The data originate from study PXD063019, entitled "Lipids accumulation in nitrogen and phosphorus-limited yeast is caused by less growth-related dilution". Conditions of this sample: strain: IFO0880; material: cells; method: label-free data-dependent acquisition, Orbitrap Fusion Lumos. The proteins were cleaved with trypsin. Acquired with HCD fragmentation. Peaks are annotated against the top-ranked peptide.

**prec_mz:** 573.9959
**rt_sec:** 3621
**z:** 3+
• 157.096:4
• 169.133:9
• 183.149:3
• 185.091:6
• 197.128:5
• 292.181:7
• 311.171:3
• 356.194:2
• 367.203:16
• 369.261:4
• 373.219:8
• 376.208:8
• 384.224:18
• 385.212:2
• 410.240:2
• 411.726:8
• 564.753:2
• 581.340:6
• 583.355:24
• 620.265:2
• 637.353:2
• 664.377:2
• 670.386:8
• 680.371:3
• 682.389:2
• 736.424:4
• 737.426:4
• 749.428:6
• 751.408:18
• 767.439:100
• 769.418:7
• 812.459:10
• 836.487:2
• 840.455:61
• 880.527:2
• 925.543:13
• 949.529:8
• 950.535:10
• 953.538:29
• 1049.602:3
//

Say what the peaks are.
mz,ion
157.096,PS-CO internal
169.133,VP-CO internal
185.091,PS internal
197.128,VP internal
292.181,y5++
356.194,y3-NH3
369.261,b3
373.219,y3
376.208,b7-H2O++
384.224,y7++
385.212,b7++
411.726,b8-H2O++
581.340,b5
583.355,y5
664.377,b6-H2O
670.386,y6
682.389,b6
749.428,y7-H2O
751.408,b7-H2O
767.439,y7
769.418,b7
812.459,a8
840.455,b8
880.527,y8
925.543,a9
953.538,b9

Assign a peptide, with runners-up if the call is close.
RIVPDTSAIPSPIPTR
Reliability: 0.99

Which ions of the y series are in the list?
y3, y5, y6, y7 and y8.

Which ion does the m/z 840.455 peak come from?
m/z 840.455 is due to b8, that is, the first 8 residues (RIVPDTSA), charge 1+.